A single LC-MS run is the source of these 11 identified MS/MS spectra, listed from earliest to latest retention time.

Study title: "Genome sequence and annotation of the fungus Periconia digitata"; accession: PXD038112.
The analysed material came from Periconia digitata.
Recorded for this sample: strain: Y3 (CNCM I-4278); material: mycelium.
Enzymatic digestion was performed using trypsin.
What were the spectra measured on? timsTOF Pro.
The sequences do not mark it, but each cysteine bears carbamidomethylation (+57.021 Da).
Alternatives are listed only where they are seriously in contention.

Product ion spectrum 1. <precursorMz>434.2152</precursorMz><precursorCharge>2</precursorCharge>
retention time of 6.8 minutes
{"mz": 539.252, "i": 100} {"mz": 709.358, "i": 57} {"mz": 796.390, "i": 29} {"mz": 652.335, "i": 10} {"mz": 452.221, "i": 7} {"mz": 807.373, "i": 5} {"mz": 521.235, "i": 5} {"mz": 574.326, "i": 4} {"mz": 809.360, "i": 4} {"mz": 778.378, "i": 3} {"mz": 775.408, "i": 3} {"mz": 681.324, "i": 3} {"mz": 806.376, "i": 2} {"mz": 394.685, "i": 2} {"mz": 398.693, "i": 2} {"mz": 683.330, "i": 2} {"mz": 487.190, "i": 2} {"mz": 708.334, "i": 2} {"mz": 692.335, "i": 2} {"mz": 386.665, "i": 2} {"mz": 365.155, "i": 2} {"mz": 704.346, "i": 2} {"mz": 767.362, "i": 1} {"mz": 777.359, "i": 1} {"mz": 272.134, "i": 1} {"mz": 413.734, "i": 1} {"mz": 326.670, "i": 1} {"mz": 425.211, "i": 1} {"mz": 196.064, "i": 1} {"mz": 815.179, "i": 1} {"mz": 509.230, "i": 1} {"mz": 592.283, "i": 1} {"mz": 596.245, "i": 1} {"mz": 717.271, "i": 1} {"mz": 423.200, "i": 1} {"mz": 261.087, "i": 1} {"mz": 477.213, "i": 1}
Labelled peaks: y3 +YNR = 452.221, y4 +S = 539.252, y5 +I = 652.335, y5 2+ = 326.670, y6 +G = 709.358, y7 +S = 796.390, y7 2+ = 398.693, y2-NH3 = 272.134, y6-NH3 = 692.335, y7-H2O = 778.378, prec-H2O 2+ = 425.211
Top hit: ASGISYNR (secure)
Error: -10.1 ppm | Bonds covered: 5 of 7 | Taxon: Periconia digitata | Precursor neutral mass: 866.416 Da

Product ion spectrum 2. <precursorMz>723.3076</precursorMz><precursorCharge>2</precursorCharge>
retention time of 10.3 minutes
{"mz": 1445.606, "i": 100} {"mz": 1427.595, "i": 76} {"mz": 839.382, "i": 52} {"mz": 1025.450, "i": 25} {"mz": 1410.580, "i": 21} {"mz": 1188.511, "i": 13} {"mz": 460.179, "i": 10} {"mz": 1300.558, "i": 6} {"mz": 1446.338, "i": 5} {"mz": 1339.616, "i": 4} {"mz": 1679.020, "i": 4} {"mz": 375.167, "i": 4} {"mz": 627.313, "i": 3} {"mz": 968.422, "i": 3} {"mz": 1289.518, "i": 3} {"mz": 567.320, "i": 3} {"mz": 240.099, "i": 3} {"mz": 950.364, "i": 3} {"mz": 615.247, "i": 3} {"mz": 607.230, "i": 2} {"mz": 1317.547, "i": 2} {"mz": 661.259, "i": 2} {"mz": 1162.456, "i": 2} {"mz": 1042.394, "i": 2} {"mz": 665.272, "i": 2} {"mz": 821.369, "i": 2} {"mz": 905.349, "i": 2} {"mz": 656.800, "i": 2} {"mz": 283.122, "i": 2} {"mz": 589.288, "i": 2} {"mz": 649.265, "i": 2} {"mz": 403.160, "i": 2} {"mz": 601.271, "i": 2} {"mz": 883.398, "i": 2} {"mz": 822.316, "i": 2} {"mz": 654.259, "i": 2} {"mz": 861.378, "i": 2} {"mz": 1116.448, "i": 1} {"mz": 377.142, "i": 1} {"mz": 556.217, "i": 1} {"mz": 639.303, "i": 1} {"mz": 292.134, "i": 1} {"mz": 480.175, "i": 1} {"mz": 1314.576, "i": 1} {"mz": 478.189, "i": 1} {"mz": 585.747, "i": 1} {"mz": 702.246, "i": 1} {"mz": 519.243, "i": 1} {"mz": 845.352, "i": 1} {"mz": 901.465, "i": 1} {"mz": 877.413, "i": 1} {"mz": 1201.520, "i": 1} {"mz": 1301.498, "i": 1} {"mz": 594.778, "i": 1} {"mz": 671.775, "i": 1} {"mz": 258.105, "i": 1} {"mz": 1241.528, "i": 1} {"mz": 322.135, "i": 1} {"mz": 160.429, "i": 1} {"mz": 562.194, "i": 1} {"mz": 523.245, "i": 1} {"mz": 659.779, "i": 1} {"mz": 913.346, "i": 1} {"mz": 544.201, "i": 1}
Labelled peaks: y5 = 627.313, y7 +PD = 839.382, y8 +E = 968.422, y9 +G = 1025.450, y10 +Y = 1188.511, b2 +EQ = 258.105, b4 +YG = 478.189, b5 +E = 607.230, b10 = 1162.456, y7-H2O = 821.369, y10-H2O 2+ = 585.747, b2-H2O = 240.099, b3-H2O = 403.160, b4-H2O = 460.179, prec = 1445.606, int(PDEVD) = 556.217
Top hit: EQYGEPDEVDHK (secure)
Error: -6.9 ppm | Bonds covered: 6 of 11 | Taxon: Periconia digitata | Precursor neutral mass: 1444.601 Da

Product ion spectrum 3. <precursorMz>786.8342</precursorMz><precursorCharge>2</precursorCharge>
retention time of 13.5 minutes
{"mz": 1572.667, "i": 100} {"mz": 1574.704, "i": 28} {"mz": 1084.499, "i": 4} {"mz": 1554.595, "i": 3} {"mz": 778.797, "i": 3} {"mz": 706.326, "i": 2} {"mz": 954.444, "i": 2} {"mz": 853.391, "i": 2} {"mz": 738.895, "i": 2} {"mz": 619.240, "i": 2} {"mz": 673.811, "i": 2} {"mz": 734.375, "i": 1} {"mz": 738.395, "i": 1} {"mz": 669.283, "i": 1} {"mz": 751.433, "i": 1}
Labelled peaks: y6 = 706.326, y7 +F = 853.391, y8 +T = 954.444, b5 = 619.240
Top hit: MDDKETFGSQMQR (probable)
Error: -10.8 ppm | Bonds covered: 3 of 12 | Taxon: Periconia digitata | Precursor neutral mass: 1571.654 Da

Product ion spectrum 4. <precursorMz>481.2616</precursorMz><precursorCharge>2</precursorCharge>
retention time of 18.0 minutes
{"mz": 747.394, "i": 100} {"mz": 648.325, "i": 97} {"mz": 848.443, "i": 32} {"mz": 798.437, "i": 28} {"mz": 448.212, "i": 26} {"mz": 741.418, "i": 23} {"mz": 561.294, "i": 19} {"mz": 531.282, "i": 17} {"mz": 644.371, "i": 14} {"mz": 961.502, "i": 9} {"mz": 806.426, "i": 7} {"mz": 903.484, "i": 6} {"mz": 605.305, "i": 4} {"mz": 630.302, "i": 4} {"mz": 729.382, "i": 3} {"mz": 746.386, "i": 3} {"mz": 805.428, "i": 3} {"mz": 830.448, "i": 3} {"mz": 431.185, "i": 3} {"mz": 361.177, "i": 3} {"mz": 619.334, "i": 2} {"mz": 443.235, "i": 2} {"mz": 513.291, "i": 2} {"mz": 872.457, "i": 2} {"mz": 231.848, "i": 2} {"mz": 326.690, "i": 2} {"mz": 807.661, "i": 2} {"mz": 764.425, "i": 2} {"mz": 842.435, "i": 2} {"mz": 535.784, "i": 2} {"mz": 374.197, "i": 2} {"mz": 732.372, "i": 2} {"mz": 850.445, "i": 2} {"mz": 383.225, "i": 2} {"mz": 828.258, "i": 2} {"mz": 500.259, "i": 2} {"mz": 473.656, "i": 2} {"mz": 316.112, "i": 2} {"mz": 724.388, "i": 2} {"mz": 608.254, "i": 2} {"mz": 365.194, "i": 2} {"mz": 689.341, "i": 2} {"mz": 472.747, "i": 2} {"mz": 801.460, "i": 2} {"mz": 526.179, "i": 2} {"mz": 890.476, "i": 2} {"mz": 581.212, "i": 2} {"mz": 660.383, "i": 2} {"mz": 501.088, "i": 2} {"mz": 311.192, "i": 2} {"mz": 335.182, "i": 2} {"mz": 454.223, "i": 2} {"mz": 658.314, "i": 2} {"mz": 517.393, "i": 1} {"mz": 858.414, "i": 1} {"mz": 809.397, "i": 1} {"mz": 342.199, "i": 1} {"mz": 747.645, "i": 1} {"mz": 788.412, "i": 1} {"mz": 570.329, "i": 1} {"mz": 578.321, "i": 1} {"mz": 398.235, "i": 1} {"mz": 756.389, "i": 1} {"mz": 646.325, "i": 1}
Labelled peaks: y3 +EGR = 361.177, y4 +S = 448.212, y5 +I = 561.294, y6 +S = 648.325, y7 +V = 747.394, y7 2+ = 374.197, y8 +T = 848.443, y4-NH3 = 431.185, y7-H2O = 729.382, y7-H2O 2+ = 365.194, b4-H2O = 383.225, prec-NH3 2+ = 472.747
Top hit: LTVSISEGR (secure)
Error: -16.0 ppm | Bonds covered: 6 of 8 | Taxon: Periconia digitata | Precursor neutral mass: 960.509 Da

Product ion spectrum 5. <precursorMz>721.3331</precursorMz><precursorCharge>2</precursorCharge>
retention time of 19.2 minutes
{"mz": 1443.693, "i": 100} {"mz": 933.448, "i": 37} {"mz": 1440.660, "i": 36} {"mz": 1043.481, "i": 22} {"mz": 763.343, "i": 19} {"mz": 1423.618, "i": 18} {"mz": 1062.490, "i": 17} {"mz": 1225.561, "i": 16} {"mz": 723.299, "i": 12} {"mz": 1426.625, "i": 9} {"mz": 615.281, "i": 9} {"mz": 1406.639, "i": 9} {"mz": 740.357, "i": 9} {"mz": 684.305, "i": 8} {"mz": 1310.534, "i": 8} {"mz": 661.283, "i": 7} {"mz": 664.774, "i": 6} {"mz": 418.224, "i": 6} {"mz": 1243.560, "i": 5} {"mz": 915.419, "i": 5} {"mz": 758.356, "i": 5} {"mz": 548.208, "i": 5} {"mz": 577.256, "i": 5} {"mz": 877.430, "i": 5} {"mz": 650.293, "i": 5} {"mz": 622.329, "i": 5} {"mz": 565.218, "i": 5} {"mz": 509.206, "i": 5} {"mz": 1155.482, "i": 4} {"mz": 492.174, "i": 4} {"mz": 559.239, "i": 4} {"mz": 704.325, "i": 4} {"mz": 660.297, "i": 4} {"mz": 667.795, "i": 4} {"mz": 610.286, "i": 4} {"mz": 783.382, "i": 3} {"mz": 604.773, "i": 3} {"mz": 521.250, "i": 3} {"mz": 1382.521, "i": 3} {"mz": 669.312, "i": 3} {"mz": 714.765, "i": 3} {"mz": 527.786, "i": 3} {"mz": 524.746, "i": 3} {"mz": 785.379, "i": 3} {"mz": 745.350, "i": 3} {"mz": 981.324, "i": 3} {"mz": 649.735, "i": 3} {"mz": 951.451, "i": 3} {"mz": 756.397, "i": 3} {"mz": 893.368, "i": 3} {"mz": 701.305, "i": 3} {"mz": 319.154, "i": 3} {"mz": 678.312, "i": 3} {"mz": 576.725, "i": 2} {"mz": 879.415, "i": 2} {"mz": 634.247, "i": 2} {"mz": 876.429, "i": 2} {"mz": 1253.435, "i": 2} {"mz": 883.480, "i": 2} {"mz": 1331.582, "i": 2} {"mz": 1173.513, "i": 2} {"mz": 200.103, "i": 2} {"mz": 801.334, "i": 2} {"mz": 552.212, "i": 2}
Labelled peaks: y4 = 521.250, y5 +Y = 684.305, y6 +V = 783.382, y8 +EM = 1043.481, b2 +AQ = 200.103, b7 = 758.356, y9-H2O 2+ = 577.256
Top hit: AQAQEMVYQSMR (probable)
Error: +1.9 ppm | Bonds covered: 5 of 11 | Taxon: Periconia digitata | Precursor neutral mass: 1440.652 Da
Probable co-eluting peptide: TNYEGISEEVDGK, 2+, precursor 720.82. Ions: b6 = 678.312, y7 = 763.343, y8 = 876.429, y9 = 933.448, y10 = 1062.490, y11 = 1225.561

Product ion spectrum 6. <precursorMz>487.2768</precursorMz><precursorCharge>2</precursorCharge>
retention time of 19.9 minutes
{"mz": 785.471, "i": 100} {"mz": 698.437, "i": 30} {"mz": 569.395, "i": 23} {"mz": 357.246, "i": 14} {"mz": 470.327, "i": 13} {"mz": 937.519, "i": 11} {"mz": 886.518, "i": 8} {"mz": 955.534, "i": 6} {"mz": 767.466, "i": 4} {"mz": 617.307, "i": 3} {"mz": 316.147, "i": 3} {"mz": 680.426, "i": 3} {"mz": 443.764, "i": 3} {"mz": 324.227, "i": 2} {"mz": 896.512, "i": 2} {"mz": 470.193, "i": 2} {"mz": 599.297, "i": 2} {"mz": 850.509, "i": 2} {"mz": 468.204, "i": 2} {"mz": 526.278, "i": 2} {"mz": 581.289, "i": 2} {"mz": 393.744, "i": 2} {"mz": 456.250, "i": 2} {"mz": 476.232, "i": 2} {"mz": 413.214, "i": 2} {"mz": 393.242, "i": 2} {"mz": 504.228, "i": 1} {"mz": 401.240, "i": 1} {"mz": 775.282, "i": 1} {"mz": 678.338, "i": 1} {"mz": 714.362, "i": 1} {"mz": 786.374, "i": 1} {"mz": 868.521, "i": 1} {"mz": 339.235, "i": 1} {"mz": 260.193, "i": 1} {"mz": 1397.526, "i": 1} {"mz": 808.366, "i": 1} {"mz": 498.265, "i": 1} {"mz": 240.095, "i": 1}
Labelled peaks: y2 +IK = 260.193, y3 +P = 357.246, y4 +L = 470.327, y5 +V = 569.395, y6 +E = 698.437, y7 +S = 785.471, y7 2+ = 393.242, y8 +T = 886.518, y8 2+ = 443.764, b5 = 504.228, b6 +L = 617.307, b7 +P = 714.362, y3-H2O = 339.235, y6-H2O = 680.426, y7-H2O = 767.466, y8-H2O = 868.521, b6-H2O = 599.297, a5 = 476.232, int(SEV) = 316.147, int(LPI) = 324.227
Top hit: STSEVLPIK (secure)
Error: -10.4 ppm | Bonds covered: 7 of 8 | Taxon: Periconia digitata | Precursor neutral mass: 972.539 Da

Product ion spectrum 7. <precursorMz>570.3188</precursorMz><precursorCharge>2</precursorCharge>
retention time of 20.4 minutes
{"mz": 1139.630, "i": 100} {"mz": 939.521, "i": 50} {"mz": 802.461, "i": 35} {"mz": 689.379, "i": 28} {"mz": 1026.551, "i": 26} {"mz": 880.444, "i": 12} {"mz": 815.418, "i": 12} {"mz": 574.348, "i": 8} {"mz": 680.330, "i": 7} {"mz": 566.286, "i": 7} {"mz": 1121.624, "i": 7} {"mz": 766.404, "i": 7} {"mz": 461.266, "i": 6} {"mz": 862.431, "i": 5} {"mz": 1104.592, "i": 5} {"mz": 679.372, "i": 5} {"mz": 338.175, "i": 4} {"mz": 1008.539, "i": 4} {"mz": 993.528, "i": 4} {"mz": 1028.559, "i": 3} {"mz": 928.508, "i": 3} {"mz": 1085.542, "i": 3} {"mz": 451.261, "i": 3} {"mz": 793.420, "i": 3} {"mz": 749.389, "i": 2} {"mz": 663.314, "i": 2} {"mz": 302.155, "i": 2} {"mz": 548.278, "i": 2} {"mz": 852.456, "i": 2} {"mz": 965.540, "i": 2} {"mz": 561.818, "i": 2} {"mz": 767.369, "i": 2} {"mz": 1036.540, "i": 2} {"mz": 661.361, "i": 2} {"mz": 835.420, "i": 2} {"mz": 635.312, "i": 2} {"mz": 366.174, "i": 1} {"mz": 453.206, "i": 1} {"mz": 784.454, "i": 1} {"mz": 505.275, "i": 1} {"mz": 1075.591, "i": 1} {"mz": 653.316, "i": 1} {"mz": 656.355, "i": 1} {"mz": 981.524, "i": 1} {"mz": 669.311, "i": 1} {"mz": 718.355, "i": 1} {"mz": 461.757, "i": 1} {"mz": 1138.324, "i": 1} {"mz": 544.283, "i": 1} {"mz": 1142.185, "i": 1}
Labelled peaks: y4 = 461.266, y5 +L = 574.348, y6 +D = 689.379, y7 +L = 802.461, y8 +H = 939.521, y9 +S = 1026.551, b3 +LSH = 338.175, b4 +L = 451.261, b5 +D = 566.286, b6 +L = 679.372, b7 +S = 766.404, b8 +N = 880.444, b9 +I = 993.528, y7-H2O = 784.454, y9-H2O = 1008.539, b5-H2O = 548.278, b6-H2O = 661.361, b8-H2O = 862.431, a8 = 852.456, a9 = 965.540, prec = 1139.630, int(HLD) = 366.174, int(SHLD) = 453.206
Top hit: LSHLDLSNIK (secure)
Error: -10.1 ppm | Bonds covered: 9 of 9 | Taxon: Periconia digitata | Precursor neutral mass: 1138.623 Da

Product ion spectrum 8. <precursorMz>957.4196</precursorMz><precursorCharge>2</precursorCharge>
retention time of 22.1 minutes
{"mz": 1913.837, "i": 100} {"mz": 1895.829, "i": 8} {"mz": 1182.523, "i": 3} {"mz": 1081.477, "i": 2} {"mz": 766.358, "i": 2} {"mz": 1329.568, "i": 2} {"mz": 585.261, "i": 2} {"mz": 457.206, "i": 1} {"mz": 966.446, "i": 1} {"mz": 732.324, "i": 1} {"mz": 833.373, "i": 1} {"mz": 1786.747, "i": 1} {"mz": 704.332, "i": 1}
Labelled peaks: y7 = 766.358, y9 +EA = 966.446, y10 +D = 1081.477, y11 +T = 1182.523, y12 +F = 1329.568, b6 = 457.206, b7 +Q = 585.261, b8 +F = 732.324, b9 +T = 833.373, a8 = 704.332, prec = 1913.837
Top hit: GAGAEAQFTDEAYEQAGAK (probable)
Error: -10.1 ppm | Bonds covered: 6 of 18 | Taxon: Periconia digitata | Precursor neutral mass: 1912.825 Da

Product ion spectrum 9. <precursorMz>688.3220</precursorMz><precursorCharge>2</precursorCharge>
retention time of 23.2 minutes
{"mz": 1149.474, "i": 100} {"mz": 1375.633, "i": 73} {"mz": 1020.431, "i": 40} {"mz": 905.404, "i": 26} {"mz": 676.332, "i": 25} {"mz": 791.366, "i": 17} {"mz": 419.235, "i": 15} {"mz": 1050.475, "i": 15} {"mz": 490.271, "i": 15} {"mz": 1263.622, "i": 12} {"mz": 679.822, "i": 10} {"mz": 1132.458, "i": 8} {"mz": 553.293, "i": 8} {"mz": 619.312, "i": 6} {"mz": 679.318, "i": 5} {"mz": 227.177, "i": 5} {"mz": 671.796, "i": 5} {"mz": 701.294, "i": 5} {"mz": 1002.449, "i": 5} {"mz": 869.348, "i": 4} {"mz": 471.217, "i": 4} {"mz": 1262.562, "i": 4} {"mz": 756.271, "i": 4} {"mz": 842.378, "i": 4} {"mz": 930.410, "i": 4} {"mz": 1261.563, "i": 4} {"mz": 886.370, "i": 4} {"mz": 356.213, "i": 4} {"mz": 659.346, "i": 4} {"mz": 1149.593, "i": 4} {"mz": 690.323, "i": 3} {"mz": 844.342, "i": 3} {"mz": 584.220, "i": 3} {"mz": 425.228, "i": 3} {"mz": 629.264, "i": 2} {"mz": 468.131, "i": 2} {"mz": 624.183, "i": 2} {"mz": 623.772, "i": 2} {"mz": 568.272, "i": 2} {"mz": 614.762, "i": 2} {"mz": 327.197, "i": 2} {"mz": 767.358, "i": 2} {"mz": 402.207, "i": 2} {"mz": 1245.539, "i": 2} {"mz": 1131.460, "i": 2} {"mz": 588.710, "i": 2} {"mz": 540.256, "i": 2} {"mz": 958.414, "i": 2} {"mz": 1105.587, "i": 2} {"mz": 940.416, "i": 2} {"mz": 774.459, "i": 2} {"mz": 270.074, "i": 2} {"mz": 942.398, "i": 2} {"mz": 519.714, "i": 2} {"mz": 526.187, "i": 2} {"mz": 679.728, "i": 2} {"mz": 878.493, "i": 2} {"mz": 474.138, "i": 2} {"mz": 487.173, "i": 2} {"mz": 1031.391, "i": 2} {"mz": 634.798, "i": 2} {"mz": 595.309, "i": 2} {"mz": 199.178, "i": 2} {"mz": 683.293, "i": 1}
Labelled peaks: y3 +PFR = 419.235, y4 +A = 490.271, y5 +E = 619.312, y6 +G = 676.332, y7 +D = 791.366, y8 +N = 905.404, y9 +D = 1020.431, y10 +E = 1149.474, y11 +I = 1262.562, b2 +LI = 227.177, b3 +E = 356.213, b8 = 886.370, y3-NH3 = 402.207, y10-H2O = 1131.460, y10-NH3 = 1132.458, y11-NH3 = 1245.539, b6-NH3 = 683.293, b8-NH3 = 869.348, a2 = 199.178, prec-H2O 2+ = 679.318, prec-NH3 2+ = 679.822, prec = 1375.633
Top hit: LIEDNDGEAPFR (secure)
Error: -8.8 ppm | Bonds covered: 9 of 11 | Taxon: Periconia digitata | Precursor neutral mass: 1374.629 Da

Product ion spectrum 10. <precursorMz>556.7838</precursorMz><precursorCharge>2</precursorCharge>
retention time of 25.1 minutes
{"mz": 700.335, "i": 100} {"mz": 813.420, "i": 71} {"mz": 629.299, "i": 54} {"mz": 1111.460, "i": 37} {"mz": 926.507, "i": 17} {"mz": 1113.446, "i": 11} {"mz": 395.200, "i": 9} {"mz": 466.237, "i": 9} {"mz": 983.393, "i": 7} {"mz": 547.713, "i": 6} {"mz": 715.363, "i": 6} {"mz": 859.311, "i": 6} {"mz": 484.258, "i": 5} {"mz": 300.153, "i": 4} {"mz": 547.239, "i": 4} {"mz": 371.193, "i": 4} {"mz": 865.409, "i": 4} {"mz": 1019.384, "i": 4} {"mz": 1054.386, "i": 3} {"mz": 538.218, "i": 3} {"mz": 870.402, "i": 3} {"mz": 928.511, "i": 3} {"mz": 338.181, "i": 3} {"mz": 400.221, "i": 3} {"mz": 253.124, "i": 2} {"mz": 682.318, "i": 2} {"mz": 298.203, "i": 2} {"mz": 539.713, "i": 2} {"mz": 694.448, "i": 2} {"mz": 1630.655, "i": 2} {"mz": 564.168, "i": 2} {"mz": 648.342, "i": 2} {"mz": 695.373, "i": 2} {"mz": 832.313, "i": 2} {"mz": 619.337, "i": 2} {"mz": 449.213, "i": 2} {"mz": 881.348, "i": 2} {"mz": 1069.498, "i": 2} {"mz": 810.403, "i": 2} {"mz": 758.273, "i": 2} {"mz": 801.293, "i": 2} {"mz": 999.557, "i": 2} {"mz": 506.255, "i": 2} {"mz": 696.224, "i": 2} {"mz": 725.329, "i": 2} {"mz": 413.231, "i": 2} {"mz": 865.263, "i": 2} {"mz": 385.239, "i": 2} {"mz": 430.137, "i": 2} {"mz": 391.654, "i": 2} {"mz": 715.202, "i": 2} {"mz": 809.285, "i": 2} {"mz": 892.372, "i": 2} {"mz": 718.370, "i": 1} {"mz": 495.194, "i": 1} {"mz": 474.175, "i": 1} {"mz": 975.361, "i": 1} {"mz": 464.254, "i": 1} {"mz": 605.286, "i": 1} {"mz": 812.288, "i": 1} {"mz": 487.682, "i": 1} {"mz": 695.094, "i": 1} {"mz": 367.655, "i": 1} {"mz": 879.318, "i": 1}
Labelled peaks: y2 +YR = 338.181, y3 +G = 395.200, y4 +A = 466.237, y5 +Y = 629.299, y6 +A = 700.335, y7 +L = 813.420, y8 +I = 926.507, b3 +GEI = 300.153, b7 = 718.370, y4-NH3 = 449.213
Top hit: GEILAYAGYR (secure)
Error: -11.8 ppm | Bonds covered: 7 of 9 | Taxon: Periconia digitata | Precursor neutral mass: 1111.553 Da

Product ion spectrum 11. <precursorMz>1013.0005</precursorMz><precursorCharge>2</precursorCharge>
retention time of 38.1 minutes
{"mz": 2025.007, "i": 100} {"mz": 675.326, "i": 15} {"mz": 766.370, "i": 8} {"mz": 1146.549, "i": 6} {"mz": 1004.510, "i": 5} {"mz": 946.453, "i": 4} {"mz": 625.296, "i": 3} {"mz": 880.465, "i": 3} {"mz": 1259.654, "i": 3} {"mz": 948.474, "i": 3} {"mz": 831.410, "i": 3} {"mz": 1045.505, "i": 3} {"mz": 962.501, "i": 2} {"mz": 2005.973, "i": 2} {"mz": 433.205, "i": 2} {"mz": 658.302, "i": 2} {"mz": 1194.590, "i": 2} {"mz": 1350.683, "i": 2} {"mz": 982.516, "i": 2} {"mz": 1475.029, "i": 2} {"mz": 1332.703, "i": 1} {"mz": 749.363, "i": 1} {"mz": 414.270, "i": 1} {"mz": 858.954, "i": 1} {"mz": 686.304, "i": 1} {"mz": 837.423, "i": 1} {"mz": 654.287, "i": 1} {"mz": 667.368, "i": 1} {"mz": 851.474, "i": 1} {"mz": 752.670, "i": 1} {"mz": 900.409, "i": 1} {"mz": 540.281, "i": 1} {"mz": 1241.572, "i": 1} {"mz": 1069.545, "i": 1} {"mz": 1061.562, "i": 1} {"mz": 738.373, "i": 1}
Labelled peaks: y6 = 675.326, y8 +GV = 831.410, y9 +D = 946.453, y10 +V = 1045.505, y11 +T = 1146.549, y12 +L = 1259.654, b4 = 433.205, b7 +GYI = 766.370, b11 = 1194.590, b13 +GV = 1350.683, y6-NH3 = 658.302, b9-H2O = 962.501, b10-H2O = 1061.562, a7 = 738.373, prec = 2025.007
Top hit: FDGLGYILTVDGVPESTNK (probable)
Error: -11.7 ppm | Bonds covered: 7 of 18 | Taxon: Periconia digitata | Precursor neutral mass: 2023.986 Da